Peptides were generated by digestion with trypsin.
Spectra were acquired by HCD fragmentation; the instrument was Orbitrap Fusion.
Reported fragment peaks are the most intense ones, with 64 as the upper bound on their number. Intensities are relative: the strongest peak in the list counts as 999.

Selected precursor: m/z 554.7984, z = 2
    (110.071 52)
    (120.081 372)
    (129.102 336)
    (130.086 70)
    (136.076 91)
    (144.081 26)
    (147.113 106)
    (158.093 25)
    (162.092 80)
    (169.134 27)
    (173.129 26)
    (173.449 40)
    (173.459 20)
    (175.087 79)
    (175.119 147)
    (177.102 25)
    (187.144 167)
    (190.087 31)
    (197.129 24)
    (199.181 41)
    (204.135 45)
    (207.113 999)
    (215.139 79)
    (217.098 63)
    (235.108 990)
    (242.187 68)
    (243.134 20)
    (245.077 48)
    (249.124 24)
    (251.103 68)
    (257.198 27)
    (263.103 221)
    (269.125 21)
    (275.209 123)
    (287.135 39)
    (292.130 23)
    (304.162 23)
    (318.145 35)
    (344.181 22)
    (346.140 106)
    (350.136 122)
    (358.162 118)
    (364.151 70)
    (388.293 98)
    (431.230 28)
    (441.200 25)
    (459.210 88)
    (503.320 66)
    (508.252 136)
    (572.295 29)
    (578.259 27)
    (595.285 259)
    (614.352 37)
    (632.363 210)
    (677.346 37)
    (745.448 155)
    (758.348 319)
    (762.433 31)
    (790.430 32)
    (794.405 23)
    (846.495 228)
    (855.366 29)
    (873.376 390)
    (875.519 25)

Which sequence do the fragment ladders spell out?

From precursor m/z 554.7984 and charge 2+, the neutral mass comes to 1107.582 Da.

For the y series, read from the C-terminus and start from water plus a proton (19.018):
y1 147.113: +128.095 = K
y2 275.209: +128.096 = K
y3 388.293: +113.084 = L/I
y4 503.320: +115.027 = D
y5 632.363: +129.043 = E
y6 745.448: +113.085 = L/I
y7 846.495: +101.047 = T
Mass difference, last y ion to MH+: 262.09 = a gap that fits D + F, or M + M (order open)

b ions read from the N-terminal end; the starting point is a proton (1.007):
b2 263.103: +262.096 = a gap that fits D + F, or M + M (order open)
b3 364.151: +101.048 = T

These singly charged ions give only part of the sequence: <262.096>TLEDLKK. Read L as L or I.

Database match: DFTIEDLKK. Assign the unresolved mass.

DF accounts for the 262.096 gap (calc. 262.095).
Peptide mass: 1107.581 Da (calculated).

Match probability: 99%
Matched peaks: y1 (147.11), y2 (275.21), y3 (388.29), y4 (503.32), y5 (632.36), y6 (745.45), y7 (846.50), b2 (263.10), b3 (364.15), y1-H2O (129.10), y1-NH3 (130.09), y2-H2O (257.20), y5-H2O (614.35), b3-H2O (346.14), a2 (235.11), internal-TIE (344.18), internal-IED (358.16), internal-TIED (459.21), Imm-F (120.08)
Looks chimeric with: SFDYSGFER [z=2] - y1 (175.12), y2 (304.16), b3 (350.14), y4 (508.25), y5 (595.29), y6 (758.35), y7 (873.38)